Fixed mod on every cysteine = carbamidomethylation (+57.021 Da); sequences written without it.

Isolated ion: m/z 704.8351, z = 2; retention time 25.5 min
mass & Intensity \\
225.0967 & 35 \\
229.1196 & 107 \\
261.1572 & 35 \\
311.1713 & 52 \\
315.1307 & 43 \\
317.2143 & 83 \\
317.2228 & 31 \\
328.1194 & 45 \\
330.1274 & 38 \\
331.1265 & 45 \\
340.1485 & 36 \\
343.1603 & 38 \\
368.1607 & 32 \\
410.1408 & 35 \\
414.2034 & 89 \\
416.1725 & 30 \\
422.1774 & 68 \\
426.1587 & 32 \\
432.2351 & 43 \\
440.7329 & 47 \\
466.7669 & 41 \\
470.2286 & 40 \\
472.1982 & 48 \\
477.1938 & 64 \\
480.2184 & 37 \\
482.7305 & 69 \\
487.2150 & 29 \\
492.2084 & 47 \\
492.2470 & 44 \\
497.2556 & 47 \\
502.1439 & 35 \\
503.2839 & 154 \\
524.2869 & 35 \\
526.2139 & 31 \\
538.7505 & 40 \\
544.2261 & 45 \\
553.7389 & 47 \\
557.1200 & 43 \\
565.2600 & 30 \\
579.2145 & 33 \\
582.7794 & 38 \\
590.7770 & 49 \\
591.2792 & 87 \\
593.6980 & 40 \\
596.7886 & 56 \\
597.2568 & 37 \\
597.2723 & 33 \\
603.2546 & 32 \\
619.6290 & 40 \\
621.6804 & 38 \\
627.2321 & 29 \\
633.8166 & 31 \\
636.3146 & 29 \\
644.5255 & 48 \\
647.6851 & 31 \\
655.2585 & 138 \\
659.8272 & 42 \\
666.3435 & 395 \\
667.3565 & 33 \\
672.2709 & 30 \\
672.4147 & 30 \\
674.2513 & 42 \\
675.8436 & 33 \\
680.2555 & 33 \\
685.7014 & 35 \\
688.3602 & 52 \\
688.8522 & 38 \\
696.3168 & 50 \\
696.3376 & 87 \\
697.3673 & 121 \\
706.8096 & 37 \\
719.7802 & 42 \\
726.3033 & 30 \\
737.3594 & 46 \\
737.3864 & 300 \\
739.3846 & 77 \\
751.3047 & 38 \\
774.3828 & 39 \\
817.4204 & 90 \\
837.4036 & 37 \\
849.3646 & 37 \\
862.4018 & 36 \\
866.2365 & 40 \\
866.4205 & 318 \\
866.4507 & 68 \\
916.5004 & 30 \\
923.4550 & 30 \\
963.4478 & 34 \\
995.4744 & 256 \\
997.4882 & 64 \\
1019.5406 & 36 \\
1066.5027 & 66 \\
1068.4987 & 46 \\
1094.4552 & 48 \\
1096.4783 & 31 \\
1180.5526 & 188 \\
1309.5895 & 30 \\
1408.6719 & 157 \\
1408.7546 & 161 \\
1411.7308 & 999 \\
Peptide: VENAEQ(deam)AYADAVK
Certainty: 0.99
Modified residues: deamidation on Q6; Formula: C60H93N15O24; Monoisotopic mass: 1407.6518 Da; Precursor mass error: +2.7 ppm; Matched intensity: 34%; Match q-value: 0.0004; Protein match: 4-hydroxyphenylpyruvate dioxygenase (CCNA_02616, A0A0H3CB33); Species: Caulobacter vibrioides; Precursor neutral mass: 1407.656 Da; Order not fixed by the main ion series: A9-D10, A11-K13
Assigned peaks: 666.3435 = y6, 866.4205 = y8, 737.3864 = y7, 995.4744 = y9, 1180.5526 = y11, 503.2839 = y5, 655.2585 = b6-NH3, 229.1196 = b2, 414.2034 = b4, 317.2143 = y3, 1066.5027 = y10, 696.3168 = parent-NH3^2+, 590.7770 = y11^2+, 315.1307 = internal-ENA, 330.1274 = internal-AEQ(deam), 343.1603 = b3, 526.2139 = b5-NH3, 726.3033 = b7-NH3, 1309.5895 = y12, 672.2709 = b6

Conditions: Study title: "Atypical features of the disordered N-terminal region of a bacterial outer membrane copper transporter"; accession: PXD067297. Sample organism: Caulobacter vibrioides NA1000. Sample details: strain: NA1000; medium: PYE. Protein cleavage by trypsin. The mass spectrometer was timsTOF Pro.